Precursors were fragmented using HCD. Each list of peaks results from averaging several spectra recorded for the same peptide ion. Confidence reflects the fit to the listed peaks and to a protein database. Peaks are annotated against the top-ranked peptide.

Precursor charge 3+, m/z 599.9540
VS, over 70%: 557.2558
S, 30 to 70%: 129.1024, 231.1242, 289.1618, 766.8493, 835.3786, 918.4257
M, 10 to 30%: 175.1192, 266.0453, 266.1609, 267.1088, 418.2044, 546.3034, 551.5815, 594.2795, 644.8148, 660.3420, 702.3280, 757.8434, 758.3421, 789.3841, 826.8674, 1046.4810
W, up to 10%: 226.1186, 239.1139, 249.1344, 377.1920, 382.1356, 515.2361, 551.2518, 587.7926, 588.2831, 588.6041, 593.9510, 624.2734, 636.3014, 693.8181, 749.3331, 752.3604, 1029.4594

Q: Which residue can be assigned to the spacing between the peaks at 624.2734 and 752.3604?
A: That is a gap of 128.0870, so it matches lysine (K) (residue mass 128.0950).

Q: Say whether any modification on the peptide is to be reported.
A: Nope.

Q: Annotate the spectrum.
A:
m/z 175.1192: y1+
m/z 289.1618: y2+
m/z 418.2044: y3+
m/z 546.3034: y4+
m/z 660.3420: y5+
m/z 789.3841: y6+
m/z 918.4257: y7+
m/z 1046.4810: y8+
m/z 587.7926: y9++
m/z 644.8148: y10++
m/z 702.3280: y11++
m/z 766.8493: y12++
m/z 835.3786: y13++
m/z 557.2558: y13+++
m/z 266.1609: b2+
m/z 624.2734: b5+
m/z 752.3604: b6+
m/z 1029.4594: y8-NH3+
m/z 515.2361: y8-NH3++
m/z 636.3014: y10-NH3++
m/z 693.8181: y11-NH3++
m/z 757.8434: y12-H2O++
m/z 758.3421: y12-NH3++
m/z 826.8674: y13-NH3++
m/z 249.1344: b2-NH3+
m/z 377.1920: b3-H2O+
m/z 593.9510: precursor-H2O+++
m/z 594.2795: precursor-NH3+++
m/z 239.1139: internal HE-CO
m/z 267.1088: internal HE
m/z 382.1356: internal HED

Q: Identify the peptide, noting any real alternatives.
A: KHEDNKQEENKENR, 0.99